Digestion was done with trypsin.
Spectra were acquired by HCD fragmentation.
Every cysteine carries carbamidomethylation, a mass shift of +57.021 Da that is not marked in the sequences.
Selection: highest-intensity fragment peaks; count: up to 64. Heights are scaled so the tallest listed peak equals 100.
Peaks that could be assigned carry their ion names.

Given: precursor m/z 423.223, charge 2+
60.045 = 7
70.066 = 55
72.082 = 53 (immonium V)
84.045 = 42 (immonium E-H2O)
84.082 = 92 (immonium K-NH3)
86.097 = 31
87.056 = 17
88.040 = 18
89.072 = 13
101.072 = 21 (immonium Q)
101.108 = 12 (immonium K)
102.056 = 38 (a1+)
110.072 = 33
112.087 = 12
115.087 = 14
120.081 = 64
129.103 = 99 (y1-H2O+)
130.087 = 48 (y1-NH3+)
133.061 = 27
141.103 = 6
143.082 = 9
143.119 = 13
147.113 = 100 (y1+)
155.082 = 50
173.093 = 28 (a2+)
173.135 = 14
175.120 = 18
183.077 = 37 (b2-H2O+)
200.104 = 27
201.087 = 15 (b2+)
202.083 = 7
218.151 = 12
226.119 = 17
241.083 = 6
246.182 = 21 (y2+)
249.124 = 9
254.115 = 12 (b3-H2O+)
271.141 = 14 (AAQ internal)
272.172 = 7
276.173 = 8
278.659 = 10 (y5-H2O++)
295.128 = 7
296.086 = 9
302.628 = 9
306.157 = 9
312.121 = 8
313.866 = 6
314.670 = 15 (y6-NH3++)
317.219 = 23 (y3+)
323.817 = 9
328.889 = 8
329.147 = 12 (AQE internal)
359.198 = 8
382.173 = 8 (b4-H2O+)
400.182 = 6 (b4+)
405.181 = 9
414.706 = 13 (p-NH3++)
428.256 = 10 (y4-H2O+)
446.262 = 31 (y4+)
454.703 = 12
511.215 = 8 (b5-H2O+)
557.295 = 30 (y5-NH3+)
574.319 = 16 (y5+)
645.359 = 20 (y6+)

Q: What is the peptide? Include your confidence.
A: EAAQEAVK
P(correct): 99%